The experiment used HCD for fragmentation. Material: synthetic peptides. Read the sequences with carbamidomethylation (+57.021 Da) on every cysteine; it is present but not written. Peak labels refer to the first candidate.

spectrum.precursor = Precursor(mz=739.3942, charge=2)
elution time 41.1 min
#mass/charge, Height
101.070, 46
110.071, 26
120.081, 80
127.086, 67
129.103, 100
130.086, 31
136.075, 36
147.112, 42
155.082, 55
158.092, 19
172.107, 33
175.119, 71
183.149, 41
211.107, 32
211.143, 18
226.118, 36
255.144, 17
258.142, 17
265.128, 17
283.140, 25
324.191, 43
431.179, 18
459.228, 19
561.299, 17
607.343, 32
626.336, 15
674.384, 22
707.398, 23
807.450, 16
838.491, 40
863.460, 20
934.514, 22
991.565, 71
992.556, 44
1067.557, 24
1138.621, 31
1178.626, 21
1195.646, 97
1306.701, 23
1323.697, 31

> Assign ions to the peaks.
101.070	imm(Q)
120.081	imm(F)
127.086	a2
129.103	y1-H2O
130.086	y1-NH3
147.112	y1
155.082	b2
226.118	int PQ
255.144	a3
258.142	y2-H2O
265.128	b3-H2O
283.140	b3
561.299	y4
674.384	y5
991.565	y8
1138.621	y9
1178.626	y10-NH3
1195.646	y10
1323.697	y11

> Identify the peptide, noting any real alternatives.
GPQGFGFLLREEK
Probability correct: 0.99
Runners-up: n/a